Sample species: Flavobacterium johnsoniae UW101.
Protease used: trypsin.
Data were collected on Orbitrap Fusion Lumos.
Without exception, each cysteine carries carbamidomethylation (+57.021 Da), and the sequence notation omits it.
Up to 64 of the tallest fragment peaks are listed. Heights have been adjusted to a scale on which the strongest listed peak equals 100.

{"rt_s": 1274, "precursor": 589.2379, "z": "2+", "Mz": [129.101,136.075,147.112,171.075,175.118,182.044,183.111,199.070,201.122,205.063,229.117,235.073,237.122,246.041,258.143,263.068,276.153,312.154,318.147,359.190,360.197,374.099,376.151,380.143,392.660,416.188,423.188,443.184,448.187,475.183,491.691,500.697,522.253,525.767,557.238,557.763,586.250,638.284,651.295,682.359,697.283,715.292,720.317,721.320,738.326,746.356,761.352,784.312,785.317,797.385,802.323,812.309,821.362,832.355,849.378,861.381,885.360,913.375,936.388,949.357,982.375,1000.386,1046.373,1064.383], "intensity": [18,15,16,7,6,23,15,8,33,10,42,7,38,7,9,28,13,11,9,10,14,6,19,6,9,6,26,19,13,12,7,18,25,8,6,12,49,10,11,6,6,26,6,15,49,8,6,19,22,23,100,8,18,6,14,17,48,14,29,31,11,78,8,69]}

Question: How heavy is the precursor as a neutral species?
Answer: Multiplying (m/z − 1.00728) by 2 gives a neutral mass of 1176.461 Da.

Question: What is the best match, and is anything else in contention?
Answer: IDM(ox)SEYM(ox)EK (99%)

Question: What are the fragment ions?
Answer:
m/z 147.11: y1
m/z 276.15: y2
m/z 423.19: y3
m/z 586.25: y4
m/z 715.29: y5
m/z 802.32: y6
m/z 949.36: y7
m/z 475.18: y7++
m/z 1064.38: y8
m/z 229.12: b2
m/z 376.15: b3
m/z 129.10: y1-H2O
m/z 258.14: y2-H2O
m/z 359.19: y3-CH4SO
m/z 522.25: y4-CH4SO
m/z 651.30: y5-CH4SO
m/z 697.28: y5-H2O
m/z 738.33: y6-CH4SO
m/z 784.31: y6-H2O
m/z 392.66: y6-H2O++
m/z 885.36: y7-CH4SO
m/z 443.18: y7-CH4SO++
m/z 1000.39: y8-CH4SO
m/z 1046.37: y8-H2O
m/z 312.15: b3-CH4SO
m/z 201.12: a2
m/z 557.24: precursor-CH4SO++
m/z 235.07: internal-M(ox)S
m/z 263.07: internal-DM(ox)
m/z 380.14: internal-SEY
m/z 136.08: imm Y
Probably co-isolated: TYQM(ox)DYANR [z=2] - y1 175.12, y3 360.20, y5 638.28, y6 785.32, y7 913.38